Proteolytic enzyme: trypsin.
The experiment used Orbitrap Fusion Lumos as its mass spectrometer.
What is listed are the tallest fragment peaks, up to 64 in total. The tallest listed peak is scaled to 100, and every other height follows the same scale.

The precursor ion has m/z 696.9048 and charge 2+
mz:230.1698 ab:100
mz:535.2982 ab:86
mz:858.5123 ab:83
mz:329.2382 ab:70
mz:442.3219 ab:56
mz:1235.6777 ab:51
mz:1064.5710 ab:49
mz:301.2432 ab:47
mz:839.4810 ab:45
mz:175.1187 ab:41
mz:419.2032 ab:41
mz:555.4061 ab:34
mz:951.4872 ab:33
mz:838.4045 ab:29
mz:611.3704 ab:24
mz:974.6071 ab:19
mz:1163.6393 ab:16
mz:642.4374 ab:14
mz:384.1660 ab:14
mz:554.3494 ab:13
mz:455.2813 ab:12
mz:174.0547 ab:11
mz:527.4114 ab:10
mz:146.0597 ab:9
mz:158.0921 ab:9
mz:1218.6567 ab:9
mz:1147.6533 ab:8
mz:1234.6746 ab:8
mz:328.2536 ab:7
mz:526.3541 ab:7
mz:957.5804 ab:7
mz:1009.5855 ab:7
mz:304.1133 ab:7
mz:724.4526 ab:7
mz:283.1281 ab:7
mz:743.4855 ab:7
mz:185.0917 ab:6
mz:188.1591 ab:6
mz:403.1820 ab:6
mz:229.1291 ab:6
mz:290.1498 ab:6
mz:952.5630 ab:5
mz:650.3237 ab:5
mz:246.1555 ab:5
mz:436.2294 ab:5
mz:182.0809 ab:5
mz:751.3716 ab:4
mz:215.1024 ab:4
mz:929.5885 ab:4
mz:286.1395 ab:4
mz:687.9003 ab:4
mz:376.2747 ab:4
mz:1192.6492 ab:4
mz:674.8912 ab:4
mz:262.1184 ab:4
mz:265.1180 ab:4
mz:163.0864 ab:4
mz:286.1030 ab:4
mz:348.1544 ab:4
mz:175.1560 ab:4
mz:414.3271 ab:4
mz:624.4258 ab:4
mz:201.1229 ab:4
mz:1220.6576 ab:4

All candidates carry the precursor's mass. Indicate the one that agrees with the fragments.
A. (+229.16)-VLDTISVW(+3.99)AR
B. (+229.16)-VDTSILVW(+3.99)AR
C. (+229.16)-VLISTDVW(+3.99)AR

(+229.16)-VLISTDVW(+3.99)AR, candidate C.

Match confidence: 0.90
Labelled peaks:
- 175.1187: y1
- 246.1555: y2
- 436.2294: y3
- 535.2982: y4
- 650.3237: y5
- 751.3716: y6
- 838.4045: y7
- 951.4872: y8
- 1064.5710: y9
- 329.2382: b1
- 442.3219: b2
- 555.4061: b3
- 642.4374: b4
- 743.4855: b5
- 858.5123: b6
- 957.5804: b7
- 1147.6533: b8
- 158.0921: y1-17
- 229.1291: y2-17
- 419.2032: y3-17
- 624.4258: b4-18
- 301.2432: a1
- 414.3271: a2
- 527.4114: a3
- 929.5885: a7
- 687.9003: parent-18^2
- 201.1229: int IS
- 215.1024: int DV
- 262.1184: int W(+3.99)A
- 286.1030: int STD-18
- 290.1498: int VW(+3.99)
- 304.1133: int STD
- 403.1820: int STDV
- 230.1698: cleaved tag